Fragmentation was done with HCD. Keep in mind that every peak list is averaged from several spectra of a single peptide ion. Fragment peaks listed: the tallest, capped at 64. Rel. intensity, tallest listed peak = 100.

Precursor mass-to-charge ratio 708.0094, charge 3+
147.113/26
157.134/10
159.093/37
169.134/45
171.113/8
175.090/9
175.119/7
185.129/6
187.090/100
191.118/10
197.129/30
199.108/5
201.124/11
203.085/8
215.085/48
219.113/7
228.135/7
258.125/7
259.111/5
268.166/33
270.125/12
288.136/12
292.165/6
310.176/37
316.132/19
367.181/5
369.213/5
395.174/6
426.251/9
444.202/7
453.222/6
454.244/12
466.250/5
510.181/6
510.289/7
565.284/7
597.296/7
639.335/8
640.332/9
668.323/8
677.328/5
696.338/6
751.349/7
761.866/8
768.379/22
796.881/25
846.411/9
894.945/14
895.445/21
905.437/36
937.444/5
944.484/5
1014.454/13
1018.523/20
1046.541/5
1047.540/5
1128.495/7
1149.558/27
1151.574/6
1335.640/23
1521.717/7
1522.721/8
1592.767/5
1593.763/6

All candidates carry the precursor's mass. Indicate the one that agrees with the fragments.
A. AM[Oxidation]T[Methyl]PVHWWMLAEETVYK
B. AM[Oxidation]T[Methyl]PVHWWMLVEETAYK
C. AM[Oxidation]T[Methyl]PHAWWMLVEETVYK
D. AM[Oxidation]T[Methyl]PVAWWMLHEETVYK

AM[Oxidation]T[Methyl]PVAWWMLHEETVYK, candidate D.

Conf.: 99%
Assignments:
* 147.11 = y(1)+
* 159.09 = Imm-W
* 268.17 = int(PVA)
* 292.17 = y(2)-H2O+
* 310.18 = y(2)+
* 316.13 = b(3)-H2O+
* 444.20 = int(AWW)
* 453.22 = y(7)++
* 454.24 = int(PVAW)
* 510.29 = y(4)+
* 639.34 = y(5)+
* 640.33 = int(PVAWW)
* 668.32 = y(10)++
* 751.35 = y(6)-NH3+
* 768.38 = y(6)+
* 796.88 = y(12)++
* 846.41 = y(13)++
* 894.95 = y(14)++
* 895.45 = y(14)++ isotope
* 905.44 = y(7)+
* 1018.52 = y(8)+
* 1149.56 = y(9)+
* 1335.64 = y(10)+
* 1521.72 = y(11)+
* 1522.72 = y(11)+ isotope
* 1592.77 = y(12)+
* 1593.76 = y(12)+ isotope